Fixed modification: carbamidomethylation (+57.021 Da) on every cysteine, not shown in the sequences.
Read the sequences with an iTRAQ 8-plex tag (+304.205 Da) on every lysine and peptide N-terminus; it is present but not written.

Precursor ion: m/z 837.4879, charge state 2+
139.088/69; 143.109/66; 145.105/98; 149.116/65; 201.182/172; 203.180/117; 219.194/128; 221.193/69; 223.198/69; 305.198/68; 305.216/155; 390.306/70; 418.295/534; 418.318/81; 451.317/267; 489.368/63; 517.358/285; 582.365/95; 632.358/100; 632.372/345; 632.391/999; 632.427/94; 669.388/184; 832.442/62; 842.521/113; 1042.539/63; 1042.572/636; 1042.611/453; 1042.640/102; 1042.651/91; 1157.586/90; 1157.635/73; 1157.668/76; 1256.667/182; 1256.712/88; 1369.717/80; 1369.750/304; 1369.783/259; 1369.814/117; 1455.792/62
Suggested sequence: LVDPLYSMK
Reliability: firm
PTMs: only the fixed ones
Monoisotopic mass: 1672.9683 Da
Error: -4.2 ppm
Share of listed intensity explained: 51%
Cleavages seen: 7 of 8
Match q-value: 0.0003
From protein: Glucosamine-6-phosphate isomerase (GNPDA2, A0ABI7XUD9)
Location: 265-273
Taxon: Felis catus
Precursor neutral mass: 1672.961 Da
Annotated peaks: 451.317 = y1, 582.365 = y2, 669.388 = y3, 832.442 = y4, 1042.572 = y6, 1157.635 = y7, 1256.667 = y8, 418.295 = b1, 517.358 = b2, 632.391 = b3, 842.521 = b5, 390.306 = a1, 489.368 = a2

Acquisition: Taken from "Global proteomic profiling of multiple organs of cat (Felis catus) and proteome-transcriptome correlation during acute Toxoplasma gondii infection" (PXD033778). The sample derives from Felis catus. Sample details: time: 7 days post-infection. The digestion used trypsin. MS instrument: TripleTOF 5600.